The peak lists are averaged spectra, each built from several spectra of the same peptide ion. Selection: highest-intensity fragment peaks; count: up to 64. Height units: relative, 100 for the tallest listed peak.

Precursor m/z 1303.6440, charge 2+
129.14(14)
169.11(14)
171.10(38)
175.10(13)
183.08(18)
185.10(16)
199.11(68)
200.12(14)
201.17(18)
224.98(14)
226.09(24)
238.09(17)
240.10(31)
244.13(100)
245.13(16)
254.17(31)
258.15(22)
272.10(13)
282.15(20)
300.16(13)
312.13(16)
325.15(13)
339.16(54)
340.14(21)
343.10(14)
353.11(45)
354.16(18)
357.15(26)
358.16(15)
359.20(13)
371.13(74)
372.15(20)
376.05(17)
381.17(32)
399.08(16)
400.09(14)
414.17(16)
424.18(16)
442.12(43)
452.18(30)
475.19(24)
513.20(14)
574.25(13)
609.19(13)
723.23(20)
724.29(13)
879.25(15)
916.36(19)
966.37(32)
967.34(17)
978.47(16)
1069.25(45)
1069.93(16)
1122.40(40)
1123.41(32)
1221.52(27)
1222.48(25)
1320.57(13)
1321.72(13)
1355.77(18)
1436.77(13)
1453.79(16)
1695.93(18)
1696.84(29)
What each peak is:
- 129.14: y1-H2O+
- 171.10: a2+
- 199.11: b2+
- 226.09: y2-H2O+
- 244.13: y2+
- 312.13: b3+
- 371.13: a4+
- 381.17: b4-H2O+
- 399.08: b4+
- 452.18: b5-H2O+
- 609.19: y5+
- 723.23: y6+
- 966.37: y8+
- 967.34: y8+ isotope
- 1069.25: y20++
- 1122.40: y10+
- 1123.41: y10+ isotope
- 1221.52: y11+
- 1222.48: y11+ isotope
- 1320.57: y12+
- 1321.72: y12+ isotope
Interpretation: VVISAPSADAPMFVVGVNENSYDPK (near certain)
Chemical formula: C116H180N28O38S
Calculated monoisotopic mass: 2605.2734 Da
Bond coverage: 11 of 24

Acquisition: This sample is of Zea mays origin. Fragmented by HCD. Fragments were measured at unit resolution, so match them within 0.5 m/z.